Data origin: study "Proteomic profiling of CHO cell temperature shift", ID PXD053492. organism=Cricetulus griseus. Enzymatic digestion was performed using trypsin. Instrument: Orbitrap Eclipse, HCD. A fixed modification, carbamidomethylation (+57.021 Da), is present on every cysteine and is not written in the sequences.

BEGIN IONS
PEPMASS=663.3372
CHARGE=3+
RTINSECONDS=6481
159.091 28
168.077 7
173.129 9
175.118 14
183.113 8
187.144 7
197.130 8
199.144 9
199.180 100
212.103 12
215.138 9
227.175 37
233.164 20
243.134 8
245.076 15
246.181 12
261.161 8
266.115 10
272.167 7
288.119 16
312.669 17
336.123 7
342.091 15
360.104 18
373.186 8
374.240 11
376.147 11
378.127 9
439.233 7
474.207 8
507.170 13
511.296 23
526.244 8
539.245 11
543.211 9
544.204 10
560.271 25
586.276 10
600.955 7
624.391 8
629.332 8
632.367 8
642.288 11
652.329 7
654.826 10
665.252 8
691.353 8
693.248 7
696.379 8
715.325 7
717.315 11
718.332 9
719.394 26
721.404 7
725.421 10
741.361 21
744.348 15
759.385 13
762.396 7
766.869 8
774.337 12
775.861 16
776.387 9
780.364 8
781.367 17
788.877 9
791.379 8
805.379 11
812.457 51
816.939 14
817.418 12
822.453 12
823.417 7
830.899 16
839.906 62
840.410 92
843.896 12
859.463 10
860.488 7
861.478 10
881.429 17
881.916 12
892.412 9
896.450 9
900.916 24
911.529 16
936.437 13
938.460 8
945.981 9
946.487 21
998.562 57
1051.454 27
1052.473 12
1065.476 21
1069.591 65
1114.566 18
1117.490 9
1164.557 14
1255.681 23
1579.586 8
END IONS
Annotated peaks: 374.240 = y3 +VQK | 511.296 = y4 +H | 624.391 = y5 +L | 725.421 = y6 +T | 812.457 = y7 +S | 911.529 = y8 +V | 998.562 = y9 +S | 1069.591 = y10 +A | 1255.681 = y11 +W | 759.385 = y13^2 +DF | 881.429 = y15^2 +ED | 227.175 = b2 +LL | 586.276 = b5 +EDD | 715.325 = b6-H2O | 199.180 = a2 | 342.091 = EDD-H2O internal | 360.104 = EDD internal | 378.127 = DDF internal | 507.170 = EDDF internal | 159.091 = imm(W)
Possible identities:
1. LLEDDFWASVSTLHVQK - 99%
Modifications: none
Elemental formula: C91H138N22O28
Mass error: -7.7 ppm
Explained intensity: 34%
Backbone bonds with an ion: 12 of 16
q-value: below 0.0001
Measured neutral mass: 1986.990 Da
Stretches of unproven order: E3-D4, V15-K17
Likely also present: MVHNGIEYGDMQLICEAYHLMK, charge 4, m/z 663.81; its peaks: 691.353 = y5 | 762.396 = y6 | 781.367 = b7 | 1164.557 = y9